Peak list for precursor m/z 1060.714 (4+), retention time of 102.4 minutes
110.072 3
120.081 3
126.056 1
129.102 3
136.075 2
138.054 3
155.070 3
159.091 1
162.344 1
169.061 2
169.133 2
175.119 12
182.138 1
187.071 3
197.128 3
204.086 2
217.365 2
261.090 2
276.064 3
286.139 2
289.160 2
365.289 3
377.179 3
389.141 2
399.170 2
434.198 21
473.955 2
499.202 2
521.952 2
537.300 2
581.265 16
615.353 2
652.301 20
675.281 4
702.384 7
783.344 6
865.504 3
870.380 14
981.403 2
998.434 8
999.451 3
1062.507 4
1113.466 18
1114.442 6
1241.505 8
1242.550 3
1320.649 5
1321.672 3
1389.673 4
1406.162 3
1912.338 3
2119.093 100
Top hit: EGVMEFLLVNHPLDC[+57.0215]PIC[+57.0215]DQGGEC[+57.0215]DLQDQSMAFGSDR (confidence 0.90)
Molecular formula: C176H271N49O63S5
Theoretical neutral mass: 4238.8112 Da
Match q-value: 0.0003
Assigned peaks: [(175.119, "y1"), (377.179, "y3"), (434.198, "y4"), (581.265, "y5"), (652.301, "y6"), (783.344, "y7"), (870.380, "y8"), (998.434, "y9"), (1113.466, "y10"), (1241.505, "y11"), (1912.338, "y33(2+)"), (187.071, "b2"), (286.139, "b3"), (981.403, "y9-NH3"), (169.061, "b2-H2O"), (399.170, "b4-H2O"), (675.281, "b6-H2O"), (261.090, "int ME"), (276.064, "int DC[+57.0215]"), (110.072, "immonium H"), (120.081, "immonium F")]

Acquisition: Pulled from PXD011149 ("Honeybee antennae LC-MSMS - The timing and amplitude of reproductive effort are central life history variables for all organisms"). Biological source: Apis mellifera. The protease here was trypsin. The instrument used was Q Exactive.